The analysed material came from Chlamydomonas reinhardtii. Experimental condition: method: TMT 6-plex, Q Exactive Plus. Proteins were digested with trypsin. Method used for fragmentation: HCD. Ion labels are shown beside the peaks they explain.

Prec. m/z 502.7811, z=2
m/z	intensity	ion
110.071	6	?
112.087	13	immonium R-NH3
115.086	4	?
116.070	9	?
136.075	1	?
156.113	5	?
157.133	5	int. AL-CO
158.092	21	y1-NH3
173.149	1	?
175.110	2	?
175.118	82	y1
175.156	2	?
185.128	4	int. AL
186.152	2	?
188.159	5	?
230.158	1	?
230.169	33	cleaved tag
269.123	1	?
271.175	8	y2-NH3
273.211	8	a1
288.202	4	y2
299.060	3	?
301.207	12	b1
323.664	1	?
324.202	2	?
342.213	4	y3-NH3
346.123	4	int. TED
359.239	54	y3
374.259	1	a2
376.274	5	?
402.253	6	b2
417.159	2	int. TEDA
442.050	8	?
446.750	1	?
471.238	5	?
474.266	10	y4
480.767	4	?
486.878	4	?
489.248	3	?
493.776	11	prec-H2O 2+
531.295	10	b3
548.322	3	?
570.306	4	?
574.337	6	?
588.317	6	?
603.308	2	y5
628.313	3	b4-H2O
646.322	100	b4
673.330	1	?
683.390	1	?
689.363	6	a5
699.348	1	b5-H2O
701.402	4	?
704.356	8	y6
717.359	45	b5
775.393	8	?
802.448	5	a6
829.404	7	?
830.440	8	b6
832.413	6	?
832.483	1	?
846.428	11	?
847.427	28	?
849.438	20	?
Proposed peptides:
1) [+229.1629]-ATEDALR [very high, 99%]
Modified residues: a TMT 6/10/11-plex tag on the N-terminus
Molecular formula: C39[13C]4H74N11[15N]O15
Calculated monoisotopic mass: 1003.5501 Da
Mass error: -2.5 ppm
Cleavages seen: 6 of 6